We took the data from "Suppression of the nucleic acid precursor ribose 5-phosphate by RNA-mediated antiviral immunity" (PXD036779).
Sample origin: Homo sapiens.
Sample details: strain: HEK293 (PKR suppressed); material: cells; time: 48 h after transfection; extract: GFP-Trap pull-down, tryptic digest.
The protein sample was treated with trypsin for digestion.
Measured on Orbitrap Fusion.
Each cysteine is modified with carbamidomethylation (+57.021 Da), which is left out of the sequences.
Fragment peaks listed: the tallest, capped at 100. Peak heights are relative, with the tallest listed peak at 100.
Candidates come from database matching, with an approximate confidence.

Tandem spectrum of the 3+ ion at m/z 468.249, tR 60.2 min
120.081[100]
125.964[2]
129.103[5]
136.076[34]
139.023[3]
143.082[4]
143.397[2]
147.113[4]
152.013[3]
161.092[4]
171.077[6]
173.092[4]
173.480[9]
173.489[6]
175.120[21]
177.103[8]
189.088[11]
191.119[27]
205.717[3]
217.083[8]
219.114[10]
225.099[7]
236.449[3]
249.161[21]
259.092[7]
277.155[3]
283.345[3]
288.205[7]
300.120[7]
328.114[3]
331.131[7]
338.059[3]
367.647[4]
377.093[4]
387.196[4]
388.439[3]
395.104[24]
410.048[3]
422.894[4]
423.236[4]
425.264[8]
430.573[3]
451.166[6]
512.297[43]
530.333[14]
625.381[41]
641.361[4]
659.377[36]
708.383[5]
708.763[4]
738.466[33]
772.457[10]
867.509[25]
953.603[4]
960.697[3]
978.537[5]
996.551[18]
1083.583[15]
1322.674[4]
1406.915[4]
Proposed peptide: FATSEELLSHLR (prob. 0.99)
Modified residues: none; Formula: C62H99N17O20; Matched intensity: 59%; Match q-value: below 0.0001; Observed mass: 1401.725 Da; Order not fixed by the main ion series: F1-A2
What each peak is:
120.081  immonium F
161.092  TS-CO internal
171.077  TS-H2O internal
173.092  AT internal
175.120  y1+
189.088  TS internal
191.119  a2+
217.083  SE internal
219.114  b2+
225.099  SH internal
259.092  EE internal
288.205  y2+
425.264  y3+
512.297  y4+
625.381  y5+
738.466  y6+
867.509  y7+
978.537  y8-H2O+
996.551  y8+
1083.583  y9+